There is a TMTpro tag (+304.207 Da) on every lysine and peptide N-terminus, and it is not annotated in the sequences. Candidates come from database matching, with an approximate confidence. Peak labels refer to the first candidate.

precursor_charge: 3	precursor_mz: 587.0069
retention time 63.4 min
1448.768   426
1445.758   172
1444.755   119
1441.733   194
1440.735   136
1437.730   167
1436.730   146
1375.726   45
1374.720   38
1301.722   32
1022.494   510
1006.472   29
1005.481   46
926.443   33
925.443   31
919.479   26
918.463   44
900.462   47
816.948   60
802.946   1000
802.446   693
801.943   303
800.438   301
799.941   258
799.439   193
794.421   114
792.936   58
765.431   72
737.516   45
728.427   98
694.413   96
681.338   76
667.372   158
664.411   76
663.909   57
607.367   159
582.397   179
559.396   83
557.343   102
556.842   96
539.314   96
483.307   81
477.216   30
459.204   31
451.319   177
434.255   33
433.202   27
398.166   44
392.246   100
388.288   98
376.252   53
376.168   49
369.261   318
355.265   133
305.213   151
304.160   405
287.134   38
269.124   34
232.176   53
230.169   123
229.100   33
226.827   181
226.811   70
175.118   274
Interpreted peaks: 175.118 (y1 +R) | 304.160 (y2 +E) | 433.202 (y3 +E) | 925.443 (y7) | 1022.494 (y8 +P) | 737.516 (b1 +K) | 369.261 (b1++) | 483.307 (b3++ +PM) | 556.842 (b4++ +F) | 607.367 (b5++ +T) | 663.909 (b6++ +L) | 728.427 (b7++ +E) | 287.134 (y2-NH3) | 376.168 (internal PMF) | 477.216 (internal PMFT) | 305.213 (intact tag) | 557.343 (b4++ 13C) | 664.411 (b6++ 13C) | 926.443 (y7 13C)
Putative peptide: KPMFTLEER
Est. probability: 0.99
Lower-ranked matches: nothing close
PTMs: only the fixed ones
Elemental formula: C67[13C]14H133N15[15N]4O21S
Calculated mass: 1757.9995 Da
Precursor error: -0.4 ppm
Explained intensity: 28%
Backbone bonds with an ion: 8 of 8
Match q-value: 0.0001
Neutral mass: 1757.999 Da

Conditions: Peptides were generated by digestion with trypsin. Spectra were acquired on Orbitrap Fusion Lumos.